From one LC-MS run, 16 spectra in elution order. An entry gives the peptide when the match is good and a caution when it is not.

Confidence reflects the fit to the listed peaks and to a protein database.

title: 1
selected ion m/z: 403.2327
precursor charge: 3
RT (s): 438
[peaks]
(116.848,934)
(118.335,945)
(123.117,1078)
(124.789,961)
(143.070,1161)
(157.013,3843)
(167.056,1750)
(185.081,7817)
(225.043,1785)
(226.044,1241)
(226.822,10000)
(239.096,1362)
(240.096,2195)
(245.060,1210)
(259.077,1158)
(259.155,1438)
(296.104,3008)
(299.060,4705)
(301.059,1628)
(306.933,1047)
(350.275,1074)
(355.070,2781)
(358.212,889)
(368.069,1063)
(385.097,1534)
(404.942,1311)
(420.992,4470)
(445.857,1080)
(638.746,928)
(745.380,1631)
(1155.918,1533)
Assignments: none made
First choice: no peptide assigned

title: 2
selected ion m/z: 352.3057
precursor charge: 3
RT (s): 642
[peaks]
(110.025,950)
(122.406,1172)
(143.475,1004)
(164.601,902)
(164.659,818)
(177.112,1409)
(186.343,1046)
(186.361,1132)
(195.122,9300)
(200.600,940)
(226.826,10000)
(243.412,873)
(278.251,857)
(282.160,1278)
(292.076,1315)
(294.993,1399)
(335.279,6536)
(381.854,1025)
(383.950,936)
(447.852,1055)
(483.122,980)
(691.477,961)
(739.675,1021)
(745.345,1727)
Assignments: none made
First choice: no reliable match

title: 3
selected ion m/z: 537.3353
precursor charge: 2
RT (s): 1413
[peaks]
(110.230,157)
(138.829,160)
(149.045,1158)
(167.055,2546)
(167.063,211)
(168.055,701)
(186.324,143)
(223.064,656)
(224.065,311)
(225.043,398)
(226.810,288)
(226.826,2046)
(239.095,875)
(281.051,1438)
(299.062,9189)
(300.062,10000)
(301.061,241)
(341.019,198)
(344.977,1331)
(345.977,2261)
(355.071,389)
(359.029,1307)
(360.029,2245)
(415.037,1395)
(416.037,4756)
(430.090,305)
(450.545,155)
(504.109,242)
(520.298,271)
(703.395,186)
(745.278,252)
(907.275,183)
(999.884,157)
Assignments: none made
First choice: none found

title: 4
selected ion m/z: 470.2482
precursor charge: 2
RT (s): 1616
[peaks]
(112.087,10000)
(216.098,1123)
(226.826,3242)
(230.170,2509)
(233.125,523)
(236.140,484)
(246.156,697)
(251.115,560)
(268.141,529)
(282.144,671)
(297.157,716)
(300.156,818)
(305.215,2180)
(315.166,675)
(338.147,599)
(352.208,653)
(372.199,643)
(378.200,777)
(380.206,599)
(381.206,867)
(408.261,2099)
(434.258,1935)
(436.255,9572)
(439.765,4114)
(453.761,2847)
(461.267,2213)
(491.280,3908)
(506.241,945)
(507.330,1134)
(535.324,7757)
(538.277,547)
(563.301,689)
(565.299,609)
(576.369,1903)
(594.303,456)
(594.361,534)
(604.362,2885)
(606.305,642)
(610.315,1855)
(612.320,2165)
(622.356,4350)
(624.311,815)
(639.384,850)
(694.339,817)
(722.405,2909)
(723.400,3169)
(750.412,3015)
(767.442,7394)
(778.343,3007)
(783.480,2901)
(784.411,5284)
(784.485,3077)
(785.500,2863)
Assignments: none made
First choice: unidentified

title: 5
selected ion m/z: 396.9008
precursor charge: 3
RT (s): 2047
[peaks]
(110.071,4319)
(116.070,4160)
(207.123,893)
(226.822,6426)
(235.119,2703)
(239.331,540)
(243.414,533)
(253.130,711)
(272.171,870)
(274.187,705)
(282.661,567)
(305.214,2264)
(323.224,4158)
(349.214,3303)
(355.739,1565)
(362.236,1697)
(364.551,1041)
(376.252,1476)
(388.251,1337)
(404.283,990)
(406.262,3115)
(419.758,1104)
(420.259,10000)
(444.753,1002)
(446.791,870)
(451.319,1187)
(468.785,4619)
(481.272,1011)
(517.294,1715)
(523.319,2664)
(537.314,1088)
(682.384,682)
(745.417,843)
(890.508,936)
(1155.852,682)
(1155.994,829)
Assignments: none made
First choice: unassigned

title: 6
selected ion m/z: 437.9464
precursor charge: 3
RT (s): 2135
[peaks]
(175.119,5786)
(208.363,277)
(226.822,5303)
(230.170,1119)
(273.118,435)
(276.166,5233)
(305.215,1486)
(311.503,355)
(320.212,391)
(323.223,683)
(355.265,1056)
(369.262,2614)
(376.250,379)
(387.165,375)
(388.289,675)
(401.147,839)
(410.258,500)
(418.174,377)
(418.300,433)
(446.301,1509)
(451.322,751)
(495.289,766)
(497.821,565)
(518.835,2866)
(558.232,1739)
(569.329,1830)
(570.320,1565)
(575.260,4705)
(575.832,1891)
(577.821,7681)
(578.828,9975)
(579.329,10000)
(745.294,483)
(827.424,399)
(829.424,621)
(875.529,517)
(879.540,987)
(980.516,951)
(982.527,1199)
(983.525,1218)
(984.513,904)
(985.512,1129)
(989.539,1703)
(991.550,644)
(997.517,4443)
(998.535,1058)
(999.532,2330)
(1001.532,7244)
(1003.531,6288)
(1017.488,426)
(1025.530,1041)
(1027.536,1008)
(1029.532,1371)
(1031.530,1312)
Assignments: none made
First choice: not identified

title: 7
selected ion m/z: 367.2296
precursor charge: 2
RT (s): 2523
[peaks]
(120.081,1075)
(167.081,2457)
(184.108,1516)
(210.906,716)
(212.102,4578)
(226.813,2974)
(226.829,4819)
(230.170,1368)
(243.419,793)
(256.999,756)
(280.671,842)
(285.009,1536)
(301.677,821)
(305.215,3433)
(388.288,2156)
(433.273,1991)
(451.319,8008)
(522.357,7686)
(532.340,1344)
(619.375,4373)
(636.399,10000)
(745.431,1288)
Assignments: none made
First choice: not identified

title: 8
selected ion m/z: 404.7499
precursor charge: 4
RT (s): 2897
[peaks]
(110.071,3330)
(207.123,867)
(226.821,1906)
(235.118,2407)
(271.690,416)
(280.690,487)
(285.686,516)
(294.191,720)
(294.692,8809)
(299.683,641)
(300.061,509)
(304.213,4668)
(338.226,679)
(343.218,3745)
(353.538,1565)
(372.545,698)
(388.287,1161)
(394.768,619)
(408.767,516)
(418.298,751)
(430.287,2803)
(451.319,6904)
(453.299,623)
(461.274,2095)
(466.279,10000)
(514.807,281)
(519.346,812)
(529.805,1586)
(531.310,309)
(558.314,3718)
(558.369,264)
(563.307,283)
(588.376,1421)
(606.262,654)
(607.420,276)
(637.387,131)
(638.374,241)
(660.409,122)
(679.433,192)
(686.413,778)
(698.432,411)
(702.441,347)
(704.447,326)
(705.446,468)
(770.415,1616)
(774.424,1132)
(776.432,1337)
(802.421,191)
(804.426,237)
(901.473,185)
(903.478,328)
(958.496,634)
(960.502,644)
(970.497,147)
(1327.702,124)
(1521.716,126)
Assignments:
  451.32 y1+
  588.38 y2+
  294.69 y2++
  343.22 y3++
  418.30 b1+
  408.77 b4++
  466.28 b5++
  514.81 b6++
  686.41 b3-NH3+
  207.12 int. PH-CO
  235.12 int. PH
  110.07 Imm-H
First choice: (+304.21)-LRELDPHK(+304.21)
Reliability: 85%

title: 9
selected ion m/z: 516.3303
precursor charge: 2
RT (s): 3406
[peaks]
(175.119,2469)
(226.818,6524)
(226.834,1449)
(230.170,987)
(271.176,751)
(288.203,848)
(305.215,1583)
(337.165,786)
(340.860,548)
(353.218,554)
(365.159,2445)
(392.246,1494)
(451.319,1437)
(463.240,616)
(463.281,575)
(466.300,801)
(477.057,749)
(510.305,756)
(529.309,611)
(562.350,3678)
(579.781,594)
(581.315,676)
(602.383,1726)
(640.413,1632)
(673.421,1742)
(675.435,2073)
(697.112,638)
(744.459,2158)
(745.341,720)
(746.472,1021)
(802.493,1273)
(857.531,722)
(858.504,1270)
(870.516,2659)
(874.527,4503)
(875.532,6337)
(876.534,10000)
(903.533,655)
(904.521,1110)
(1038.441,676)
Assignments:
  175.12 y1+
  288.20 y2+
  640.41 y6+
  392.25 b1+
  602.38 b3+
  673.42 b4+
  744.46 b5+
  271.18 y2-NH3+
  305.22 cleaved tag
First choice: (+304.21)-SPLAAIR
Reliability: 65%
Alternative assignments: (+304.21)-SPLAALR (confidence 10%)
The I/L forms fit the peaks equally well.

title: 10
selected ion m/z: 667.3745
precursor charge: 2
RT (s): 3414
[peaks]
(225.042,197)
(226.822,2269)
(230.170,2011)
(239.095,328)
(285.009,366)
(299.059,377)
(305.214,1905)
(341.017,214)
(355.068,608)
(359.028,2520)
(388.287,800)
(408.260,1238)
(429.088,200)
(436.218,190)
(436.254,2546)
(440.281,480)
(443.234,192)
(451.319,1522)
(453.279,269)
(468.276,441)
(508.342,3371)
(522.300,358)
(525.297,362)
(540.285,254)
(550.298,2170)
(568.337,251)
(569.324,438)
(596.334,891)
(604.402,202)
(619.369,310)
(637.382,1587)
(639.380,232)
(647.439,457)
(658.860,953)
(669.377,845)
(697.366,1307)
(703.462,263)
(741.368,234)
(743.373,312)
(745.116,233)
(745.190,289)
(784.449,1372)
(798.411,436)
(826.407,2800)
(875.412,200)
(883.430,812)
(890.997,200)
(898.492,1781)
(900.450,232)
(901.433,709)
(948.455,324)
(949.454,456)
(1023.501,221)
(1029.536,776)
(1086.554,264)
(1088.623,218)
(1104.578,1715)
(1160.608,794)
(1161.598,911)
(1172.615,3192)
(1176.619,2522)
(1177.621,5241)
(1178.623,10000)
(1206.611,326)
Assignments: none made
First choice: unknown

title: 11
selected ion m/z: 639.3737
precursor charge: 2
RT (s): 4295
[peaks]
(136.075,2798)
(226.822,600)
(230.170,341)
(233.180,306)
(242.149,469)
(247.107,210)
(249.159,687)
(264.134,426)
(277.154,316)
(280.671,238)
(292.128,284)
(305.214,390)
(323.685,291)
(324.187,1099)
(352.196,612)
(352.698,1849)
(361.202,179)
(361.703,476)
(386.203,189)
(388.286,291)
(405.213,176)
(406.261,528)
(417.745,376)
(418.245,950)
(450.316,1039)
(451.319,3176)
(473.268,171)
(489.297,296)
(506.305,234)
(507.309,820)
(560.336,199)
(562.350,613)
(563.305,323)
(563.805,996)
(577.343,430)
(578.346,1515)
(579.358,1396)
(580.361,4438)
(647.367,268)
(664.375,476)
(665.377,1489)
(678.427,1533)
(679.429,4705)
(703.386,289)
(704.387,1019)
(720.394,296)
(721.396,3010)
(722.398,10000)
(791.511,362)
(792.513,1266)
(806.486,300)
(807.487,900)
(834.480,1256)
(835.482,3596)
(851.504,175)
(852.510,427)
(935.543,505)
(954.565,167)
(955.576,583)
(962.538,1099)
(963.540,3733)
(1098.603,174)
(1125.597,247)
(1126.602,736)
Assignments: none made
First choice: no reliable match
Several fragments fit a peptide of similar m/z: (+304.21)-TTASGLQYIVEK(+304.21), 3+, precursor 640.04. Ions: y1+ 451.32, b2+ 507.31, b3+ 578.35, y2+ 580.36, b4+ 665.38, y3+ 679.43, b5+ 722.40, y4+ 792.51, b6+ 835.48, y5+ 955.58, b7+ 963.54, b8+ 1126.60

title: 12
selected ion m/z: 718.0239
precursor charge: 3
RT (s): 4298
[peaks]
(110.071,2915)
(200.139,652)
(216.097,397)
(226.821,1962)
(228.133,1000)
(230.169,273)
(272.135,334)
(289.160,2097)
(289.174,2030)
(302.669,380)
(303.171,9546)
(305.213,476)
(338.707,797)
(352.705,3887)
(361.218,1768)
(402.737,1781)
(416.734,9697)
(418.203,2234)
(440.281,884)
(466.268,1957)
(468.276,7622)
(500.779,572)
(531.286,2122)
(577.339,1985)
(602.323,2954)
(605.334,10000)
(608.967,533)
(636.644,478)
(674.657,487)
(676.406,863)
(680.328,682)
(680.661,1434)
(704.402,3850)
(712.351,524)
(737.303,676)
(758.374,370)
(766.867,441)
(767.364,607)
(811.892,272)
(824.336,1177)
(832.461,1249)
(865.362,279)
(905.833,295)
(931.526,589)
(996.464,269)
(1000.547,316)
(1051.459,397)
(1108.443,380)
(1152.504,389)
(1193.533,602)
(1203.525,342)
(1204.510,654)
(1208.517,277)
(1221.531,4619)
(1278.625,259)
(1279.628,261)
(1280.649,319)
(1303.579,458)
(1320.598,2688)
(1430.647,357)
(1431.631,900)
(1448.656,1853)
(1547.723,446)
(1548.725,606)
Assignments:
  1320.60 y10+
  1448.66 y11+
  1547.72 y12+
  605.33 b2+
  704.40 b3+
  832.46 b4+
  1303.58 y10-NH3+
  1430.65 y11-H2O+
  1431.63 y11-NH3+
  577.34 a2+
  676.41 a3+
  712.35 prec-NH3+++
  110.07 Imm-H
  305.21 cleaved tag
  1548.73 y12+ M+1
First choice: (+304.21)-NWVQYDNEHWSLTR
Reliability: 30%

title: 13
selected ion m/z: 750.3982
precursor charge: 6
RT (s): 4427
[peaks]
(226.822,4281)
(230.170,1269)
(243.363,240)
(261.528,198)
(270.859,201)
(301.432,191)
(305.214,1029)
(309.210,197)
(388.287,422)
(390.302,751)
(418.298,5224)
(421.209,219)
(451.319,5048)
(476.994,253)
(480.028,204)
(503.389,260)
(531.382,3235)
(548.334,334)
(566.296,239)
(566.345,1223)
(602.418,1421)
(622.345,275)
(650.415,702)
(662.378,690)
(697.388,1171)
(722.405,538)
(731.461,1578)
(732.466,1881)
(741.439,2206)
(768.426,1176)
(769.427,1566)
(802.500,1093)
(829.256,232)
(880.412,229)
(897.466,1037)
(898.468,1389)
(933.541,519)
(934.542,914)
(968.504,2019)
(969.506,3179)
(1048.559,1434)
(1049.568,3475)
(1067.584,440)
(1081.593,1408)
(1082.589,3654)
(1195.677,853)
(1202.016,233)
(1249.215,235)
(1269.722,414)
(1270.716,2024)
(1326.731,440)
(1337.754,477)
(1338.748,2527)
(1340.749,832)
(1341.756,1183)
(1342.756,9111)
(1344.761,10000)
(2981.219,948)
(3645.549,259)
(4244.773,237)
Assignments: none made
First choice: not identified
Several fragments fit a peptide of similar m/z: (+304.21)-LIAEAMDK(+304.21), 2+, precursor 749.94. Ions: y1+ 451.32, b2+ 531.38, y2+ 566.35, b3+ 602.42, y3+ 697.39, b4+ 731.46, y4+ 768.43, b5+ 802.50, y5+ 897.47, b6+ 933.54, y6+ 968.50, y7+ 1081.59

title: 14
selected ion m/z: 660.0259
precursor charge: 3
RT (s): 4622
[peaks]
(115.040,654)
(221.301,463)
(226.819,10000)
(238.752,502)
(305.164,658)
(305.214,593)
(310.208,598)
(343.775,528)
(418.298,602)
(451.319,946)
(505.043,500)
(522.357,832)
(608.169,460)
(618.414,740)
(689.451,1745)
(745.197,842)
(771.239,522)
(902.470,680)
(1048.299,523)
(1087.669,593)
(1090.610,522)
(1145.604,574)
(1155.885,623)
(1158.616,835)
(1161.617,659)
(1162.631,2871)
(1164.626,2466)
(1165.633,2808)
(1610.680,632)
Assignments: none made
First choice: unidentified

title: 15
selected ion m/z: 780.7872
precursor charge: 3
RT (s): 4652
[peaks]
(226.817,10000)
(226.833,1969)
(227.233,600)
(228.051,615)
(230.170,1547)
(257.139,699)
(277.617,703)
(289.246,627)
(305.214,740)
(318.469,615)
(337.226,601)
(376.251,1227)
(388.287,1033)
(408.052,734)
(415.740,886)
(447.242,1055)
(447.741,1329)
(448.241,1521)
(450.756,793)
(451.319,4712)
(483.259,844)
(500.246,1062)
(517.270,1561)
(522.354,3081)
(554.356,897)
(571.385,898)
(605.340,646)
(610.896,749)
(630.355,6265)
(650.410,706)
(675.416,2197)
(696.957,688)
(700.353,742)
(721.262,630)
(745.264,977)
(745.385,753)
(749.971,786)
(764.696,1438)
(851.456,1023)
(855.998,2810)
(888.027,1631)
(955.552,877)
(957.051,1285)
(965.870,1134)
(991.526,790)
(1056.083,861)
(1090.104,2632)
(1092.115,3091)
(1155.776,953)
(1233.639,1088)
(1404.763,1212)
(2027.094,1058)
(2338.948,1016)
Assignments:
  517.27 y5+
  630.36 y6+
  745.39 y7+
  991.53 y9+
  1233.64 y11+
  554.36 b4++
  610.90 b5++
  675.42 b6++
  856.00 b9++
  500.25 y5-NH3+
  305.21 cleaved tag
First choice: (+304.21)-QLEK(+304.21)LEFVDLPASSR
Reliability: 85%

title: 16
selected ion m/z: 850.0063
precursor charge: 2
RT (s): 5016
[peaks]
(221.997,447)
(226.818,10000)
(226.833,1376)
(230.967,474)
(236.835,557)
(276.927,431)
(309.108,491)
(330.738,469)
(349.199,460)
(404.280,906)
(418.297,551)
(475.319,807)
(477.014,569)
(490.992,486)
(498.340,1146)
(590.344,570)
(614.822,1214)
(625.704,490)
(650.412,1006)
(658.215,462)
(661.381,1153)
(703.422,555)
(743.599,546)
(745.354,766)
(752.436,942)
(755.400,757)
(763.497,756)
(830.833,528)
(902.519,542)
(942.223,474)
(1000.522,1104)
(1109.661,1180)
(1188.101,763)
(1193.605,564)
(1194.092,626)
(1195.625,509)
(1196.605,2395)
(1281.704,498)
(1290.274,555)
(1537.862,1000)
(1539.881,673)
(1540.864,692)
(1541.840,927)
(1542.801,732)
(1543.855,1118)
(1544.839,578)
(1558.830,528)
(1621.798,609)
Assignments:
  498.34 y4+
  1109.66 y9+
  1281.70 y11+
  418.30 b1+
  475.32 b2+
  590.34 b3+
  703.42 b4+
First choice: (+304.21)-LGDIIQQEPLLR
Reliability: 70%

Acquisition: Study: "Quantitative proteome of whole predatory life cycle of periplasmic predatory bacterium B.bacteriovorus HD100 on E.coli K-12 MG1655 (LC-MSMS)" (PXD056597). Source organism: Bdellovibrio bacteriovorus HD100. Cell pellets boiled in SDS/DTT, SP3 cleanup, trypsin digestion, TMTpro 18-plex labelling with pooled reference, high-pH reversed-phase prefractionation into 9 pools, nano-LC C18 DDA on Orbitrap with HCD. Experimental condition: strain: HD100 and K-12 MG1655; material: cell pellet; genotype: wild type; medium: Ca/HEPES buffer. The proteins were cleaved with trypsin. Spectra were acquired on Orbitrap Fusion Lumos.